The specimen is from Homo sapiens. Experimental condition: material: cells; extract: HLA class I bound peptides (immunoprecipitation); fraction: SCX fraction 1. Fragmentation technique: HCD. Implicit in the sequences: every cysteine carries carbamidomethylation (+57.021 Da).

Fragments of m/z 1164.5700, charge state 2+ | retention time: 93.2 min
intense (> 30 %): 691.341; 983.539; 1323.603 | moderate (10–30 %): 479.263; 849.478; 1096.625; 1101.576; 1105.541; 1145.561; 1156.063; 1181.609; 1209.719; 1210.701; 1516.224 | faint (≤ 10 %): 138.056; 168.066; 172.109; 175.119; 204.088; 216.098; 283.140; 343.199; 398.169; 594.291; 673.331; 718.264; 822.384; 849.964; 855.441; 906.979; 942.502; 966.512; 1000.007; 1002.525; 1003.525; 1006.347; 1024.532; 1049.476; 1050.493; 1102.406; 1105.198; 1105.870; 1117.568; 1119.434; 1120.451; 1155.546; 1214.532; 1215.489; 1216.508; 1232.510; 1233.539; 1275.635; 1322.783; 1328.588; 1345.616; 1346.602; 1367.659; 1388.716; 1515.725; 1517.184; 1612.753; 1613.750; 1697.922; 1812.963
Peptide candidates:
1. NTNDAN(+0.98)SCQIIIPQNQVNRK - 0.95
2. NTNDANSCQ(+0.98)IIIPQNQVNRK - 0.05
The doubt is over which residue is modified.
Formula: C94H158N32O35S
Error: -1.4 ppm
Explained intensity: 42%
Neutral mass: 2327.125 Da
Ion assignments (best match):
216.098 b2+
718.264 b7+
906.979 y15++
942.502 y16++
966.512 y8-NH3+
983.539 y8+
1000.007 y17++
1006.347 b9+
1096.625 y9+
1102.406 b10-NH3+
1119.434 b10+
1155.546 precursor-H2O++
1156.063 precursor-NH3++
1209.719 y10+
1214.532 b11-H2O+
1215.489 b11-NH3+
1232.510 b11+
1322.783 y11+
1328.588 b12-NH3+
1345.616 b12+
1697.922 y14+
1812.963 y15+